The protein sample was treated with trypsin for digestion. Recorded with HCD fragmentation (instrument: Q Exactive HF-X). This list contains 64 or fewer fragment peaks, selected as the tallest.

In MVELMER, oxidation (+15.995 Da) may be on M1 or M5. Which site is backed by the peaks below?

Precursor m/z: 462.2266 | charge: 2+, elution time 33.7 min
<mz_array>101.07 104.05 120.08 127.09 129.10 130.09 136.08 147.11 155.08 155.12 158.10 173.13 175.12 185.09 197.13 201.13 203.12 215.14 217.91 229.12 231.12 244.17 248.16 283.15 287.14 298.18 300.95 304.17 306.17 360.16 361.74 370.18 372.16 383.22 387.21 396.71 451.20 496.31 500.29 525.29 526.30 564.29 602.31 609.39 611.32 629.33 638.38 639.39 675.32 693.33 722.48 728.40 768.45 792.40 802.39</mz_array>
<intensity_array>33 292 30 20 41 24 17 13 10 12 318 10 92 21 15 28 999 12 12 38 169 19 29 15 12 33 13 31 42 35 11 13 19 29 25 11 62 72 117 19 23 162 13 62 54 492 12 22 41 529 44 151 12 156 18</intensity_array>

The residue carrying it is M5: MVELM[Oxidation]ER. Placement on M5 fits b_2 at 231.12, y_4 at 564.29 and y_5 at 693.33; placement on M1 does not.

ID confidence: 99%
Interpreted peaks: y_1 at 175.12; y_2 at 304.17; y_3 at 451.20; y_4 at 564.29; y_5 at 693.33; y_6 at 792.40; y_6^2+ at 396.71; b_2 at 231.12; b_3 at 360.16; y_2-NH3 at 287.14; y_3-CH4SO at 387.21; y_4-CH4SO at 500.29; y_5-CH4SO at 629.33; y_5-H2O at 675.32; y_6-CH4SO at 728.40; a_2 at 203.12; int VE-CO at 201.13; int VE at 229.12; immonium M at 104.05
Probable second peptide in the scan: TTLIIAHR (2+), giving y_3 at 383.22; y_4 at 496.31; y_5 at 609.39; y_6 at 722.48